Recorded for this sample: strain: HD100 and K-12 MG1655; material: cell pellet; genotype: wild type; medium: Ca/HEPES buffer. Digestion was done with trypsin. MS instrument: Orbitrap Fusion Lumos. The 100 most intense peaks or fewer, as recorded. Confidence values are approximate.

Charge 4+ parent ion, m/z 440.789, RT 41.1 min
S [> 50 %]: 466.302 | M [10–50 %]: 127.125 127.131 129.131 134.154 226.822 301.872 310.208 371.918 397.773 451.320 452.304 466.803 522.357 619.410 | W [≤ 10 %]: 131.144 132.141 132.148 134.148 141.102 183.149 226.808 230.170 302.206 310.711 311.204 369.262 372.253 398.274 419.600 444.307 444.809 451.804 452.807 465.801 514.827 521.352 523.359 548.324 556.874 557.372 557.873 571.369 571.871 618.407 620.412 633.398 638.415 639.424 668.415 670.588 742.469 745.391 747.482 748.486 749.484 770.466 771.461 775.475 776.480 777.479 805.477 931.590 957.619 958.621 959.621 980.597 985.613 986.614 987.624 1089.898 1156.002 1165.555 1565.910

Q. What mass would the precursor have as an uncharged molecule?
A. The calculation (m/z − 1.00728) × 4 returns 1759.127 Da.

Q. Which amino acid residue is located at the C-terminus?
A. Lysine, K.

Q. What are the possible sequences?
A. (tmtpro)-K(tmtpro)GHPIPAK(tmtpro), 99%

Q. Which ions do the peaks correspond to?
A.
* 466.302 = b3^2
* 619.410 = y3
* 466.803 = b3^2+i
* 522.357 = y2
* 451.320 = y1
* 127.131 = reporter ion
* 397.773 = b2^2
* 129.131 = reporter ion
* 127.125 = reporter ion
* 310.208 = y3^2
* 134.154 = reporter ion
* 134.148 = reporter ion
* 311.204 = b3^3
* 131.144 = reporter ion
* 132.148 = reporter ion
* 620.412 = y3+i
* 132.141 = reporter ion
* 514.827 = b4^2
* 571.369 = b5^2
* 398.274 = b2^2+i
* 310.711 = y3^2+i
* 369.262 = b1^2
* 523.359 = y2+i
* 571.871 = b5^2+i
* 931.590 = b3